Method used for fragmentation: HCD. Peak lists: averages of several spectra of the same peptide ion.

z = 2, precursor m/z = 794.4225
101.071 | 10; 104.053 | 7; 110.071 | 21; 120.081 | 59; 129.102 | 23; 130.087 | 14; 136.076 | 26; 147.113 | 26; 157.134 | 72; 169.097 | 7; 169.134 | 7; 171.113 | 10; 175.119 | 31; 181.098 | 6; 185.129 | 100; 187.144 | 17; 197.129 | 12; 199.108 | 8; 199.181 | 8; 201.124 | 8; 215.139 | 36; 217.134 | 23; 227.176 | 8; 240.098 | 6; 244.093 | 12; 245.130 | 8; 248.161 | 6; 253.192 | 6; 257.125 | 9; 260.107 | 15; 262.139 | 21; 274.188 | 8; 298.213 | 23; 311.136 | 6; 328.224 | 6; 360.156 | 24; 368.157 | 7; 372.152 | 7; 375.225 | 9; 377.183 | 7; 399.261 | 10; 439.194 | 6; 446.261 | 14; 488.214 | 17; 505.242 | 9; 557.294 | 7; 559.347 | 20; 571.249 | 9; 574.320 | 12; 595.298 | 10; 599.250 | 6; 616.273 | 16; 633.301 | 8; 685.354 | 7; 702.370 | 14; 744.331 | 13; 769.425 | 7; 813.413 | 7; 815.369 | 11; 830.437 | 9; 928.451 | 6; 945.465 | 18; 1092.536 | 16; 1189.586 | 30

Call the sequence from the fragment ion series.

The precursor at m/z 794.4225, charge 2+, has a neutral mass of 1586.830 Da.

y ladder, read from the C-terminal end, beginning with water plus a proton (19.018):
y1 147.113: +128.095 = K
y2 262.139: +115.026 = D
y3 375.225: +113.086 = L/I
y4 446.261: +71.036 = A
y5 574.320: +128.059 = Q
y7 830.437: +256.117 = tentatively Q + Q
y8 945.465: +115.028 = D
y9 1092.536: +147.071 = F
y10 1189.586: +97.050 = P
Gap between the last y ion and the whole peptide (MH+): 398.25 = a stretch of undetermined residues

Reading from the N-terminal end, the b series starts at a proton (1.007):
b2 185.129: +184.122 = tentatively A + L/I, order unknown
b3 298.213: +113.084 = L/I
b4 399.261: +101.048 = T

These steps get as far as {184.122}LTPFD{256.117}QALDK, leaving the gaps open. Any L could be I.

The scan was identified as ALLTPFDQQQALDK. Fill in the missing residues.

- AL: calculated 184.121, observed 184.122
- QQ: calculated 256.117, observed 256.117
Whole peptide: calculated 1586.830 Da, measured 1586.830.

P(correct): 0.99
Peak annotations:
147.113	y1
262.139	y2
375.225	y3
446.261	y4
574.320	y5
830.437	y7
945.465	y8
1092.536	y9
1189.586	y10
595.298	y10 2+
185.129	b2
298.213	b3
399.261	b4
129.102	y1-H2O
130.087	y1-NH3
557.294	y5-NH3
685.354	y6-NH3
813.413	y7-NH3
157.134	a2
171.113	int. TP-CO
181.098	int. TP-H2O
187.144	int. LT-CO
197.129	int. LT-H2O
199.108	int. TP
199.181	int. LL-CO
215.139	int. LT
217.134	int. PF-CO
227.176	int. LL
244.093	int. DQ
245.130	int. PF
257.125	int. QQ
328.224	int. LLT
360.156	int. PFD
372.152	int. DQQ
488.214	int. PFDQ
616.273	int. PFDQQ
744.331	int. PFDQQQ
101.071	immonium Q
120.081	immonium F